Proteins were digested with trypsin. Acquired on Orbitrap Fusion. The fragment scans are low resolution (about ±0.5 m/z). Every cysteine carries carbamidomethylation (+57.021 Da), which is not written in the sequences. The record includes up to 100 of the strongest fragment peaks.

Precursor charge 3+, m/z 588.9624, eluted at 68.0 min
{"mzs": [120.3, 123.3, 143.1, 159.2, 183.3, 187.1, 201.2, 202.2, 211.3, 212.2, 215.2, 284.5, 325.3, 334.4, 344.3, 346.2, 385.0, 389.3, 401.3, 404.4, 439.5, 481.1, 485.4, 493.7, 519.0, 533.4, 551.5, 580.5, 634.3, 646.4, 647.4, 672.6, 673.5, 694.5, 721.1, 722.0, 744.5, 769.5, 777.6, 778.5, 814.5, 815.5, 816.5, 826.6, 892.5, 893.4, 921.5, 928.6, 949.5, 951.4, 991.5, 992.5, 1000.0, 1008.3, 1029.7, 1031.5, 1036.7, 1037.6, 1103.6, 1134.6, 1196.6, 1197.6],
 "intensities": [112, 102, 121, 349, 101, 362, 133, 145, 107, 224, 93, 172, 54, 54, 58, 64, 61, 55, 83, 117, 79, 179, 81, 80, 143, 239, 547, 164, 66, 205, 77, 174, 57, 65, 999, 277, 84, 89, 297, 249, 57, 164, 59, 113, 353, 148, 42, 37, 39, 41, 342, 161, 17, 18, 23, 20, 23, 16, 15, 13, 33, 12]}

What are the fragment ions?
y5 at 694.5 | y7 +NL at 921.5 | y8 +D at 1036.7 | y8^2 at 519.0 | y9 +C at 1196.6 | y10^2 +F at 672.6 | y11^2 +P at 721.1 | y11^3 at 481.1 | y13^2 +PN at 826.6 | y13^3 at 551.5 | b2 +LP at 211.3 | b3 +N at 325.3 | a2 at 183.3 | y6^2 or b4-18 at 404.4 | imm F at 120.3 | y8 13C at 1037.6 | y9 13C at 1197.6

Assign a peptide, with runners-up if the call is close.
LPNPFCDNLKDLYR
Reliability: 0.99
Also possible: n/a

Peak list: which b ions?
b2 and b3.

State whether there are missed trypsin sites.
1 missed: after K10.

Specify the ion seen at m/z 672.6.
Peak m/z 672.6 -> y10^2: the last 10 residues (FCDNLKDLYR), charge 2+.

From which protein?
Protein RISC-INTERACTING CLEARING 3'-5' EXORIBONUCLEASE 1 (RICE1, Q9SF21), residues 84 to 97; number of other genes with the same peptide: 1.